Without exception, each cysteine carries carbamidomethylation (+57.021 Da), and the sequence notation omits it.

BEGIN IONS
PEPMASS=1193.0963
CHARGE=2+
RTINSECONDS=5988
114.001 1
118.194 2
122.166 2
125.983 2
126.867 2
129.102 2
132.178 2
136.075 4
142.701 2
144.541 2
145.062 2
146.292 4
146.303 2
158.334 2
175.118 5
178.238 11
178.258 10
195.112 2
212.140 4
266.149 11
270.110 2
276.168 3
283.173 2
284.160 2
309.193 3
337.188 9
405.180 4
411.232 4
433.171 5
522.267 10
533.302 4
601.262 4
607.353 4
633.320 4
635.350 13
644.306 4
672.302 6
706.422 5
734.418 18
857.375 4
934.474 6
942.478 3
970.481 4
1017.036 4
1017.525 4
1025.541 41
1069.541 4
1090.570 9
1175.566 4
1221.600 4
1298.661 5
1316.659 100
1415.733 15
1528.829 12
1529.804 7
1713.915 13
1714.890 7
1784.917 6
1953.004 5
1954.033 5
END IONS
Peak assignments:
175.118	y1 +R
276.168	y2 +T
533.302	y5 +ASV
934.474	y8 +SWQ
1090.570	y10 +GV
1316.659	y12 +PE
1415.733	y13 +V
1528.829	y14 +L
1713.915	y16 +GQ
1784.917	y17 +A
1953.004	y19 +PA
1025.541	y20^2+ +P
433.171	b4
601.262	b6 +PA
672.302	b7 +A
857.375	b9 +GQ
970.481	b10 +L
1069.541	b11 +V
1298.661	y12-H2O
1017.036	y20-NH3^2+
145.062	a2
405.180	a4
644.306	a7
195.112	int(PP)
266.149	int(PPA)
337.188	int(PPAA)
522.267	int(PPAAGQ)
136.075	imm Y
Top candidate: N(+0.98)GYPPAAGQLVPEGVSWQASVTR (confidence 0.95)
PTMs: deamidation on N1 | Elemental formula: C106H161N29O34 | Error: +0.8 ppm | Backbone bonds with an ion: 12 of 22 | Observed mass: 2384.178 Da

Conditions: Species: Moorella thermoacetica ATCC 39073. Conditions of this sample: strain: ATCC 39073. Proteolysis was carried out with trypsin. Instrument: Orbitrap Fusion Lumos; fragmentation: HCD.